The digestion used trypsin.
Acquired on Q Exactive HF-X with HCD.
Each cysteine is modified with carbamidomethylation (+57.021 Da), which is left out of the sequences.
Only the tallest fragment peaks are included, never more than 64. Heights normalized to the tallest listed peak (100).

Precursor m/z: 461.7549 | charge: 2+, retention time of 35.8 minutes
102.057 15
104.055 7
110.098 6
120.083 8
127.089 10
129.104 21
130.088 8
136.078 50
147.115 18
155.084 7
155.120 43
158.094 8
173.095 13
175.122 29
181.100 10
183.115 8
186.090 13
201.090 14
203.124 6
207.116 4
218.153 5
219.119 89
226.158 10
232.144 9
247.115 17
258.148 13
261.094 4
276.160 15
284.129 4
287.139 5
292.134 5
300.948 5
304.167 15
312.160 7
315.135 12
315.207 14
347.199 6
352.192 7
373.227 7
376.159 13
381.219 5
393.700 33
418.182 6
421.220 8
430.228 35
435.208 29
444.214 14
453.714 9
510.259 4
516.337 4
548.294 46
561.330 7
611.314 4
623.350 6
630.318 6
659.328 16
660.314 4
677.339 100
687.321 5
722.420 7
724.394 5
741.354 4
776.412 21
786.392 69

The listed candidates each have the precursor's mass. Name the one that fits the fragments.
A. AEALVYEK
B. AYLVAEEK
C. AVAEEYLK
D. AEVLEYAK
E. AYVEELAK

D fits best. Count the b and y ions that match: 4 for A, 2 for B, 1 for C, 7 for D and 2 for E.

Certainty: 99%
Fragment ions: y1 at 147.12, y2 at 218.15, y3 at 381.22, y4 at 510.26, y5 at 623.35, y6 at 722.42, b2 at 201.09, y1-H2O at 129.10, y1-NH3 at 130.09, a2 at 173.10, imm(E) at 102.06, imm(Y) at 136.08
Looks chimeric with: M[Oxidation]VELMER [z=2] - y1 at 175.12, b2 at 247.12, y2 at 304.17, b3 at 376.16, y3 at 435.21, y4 at 548.29, y5 at 677.34, y6 at 776.41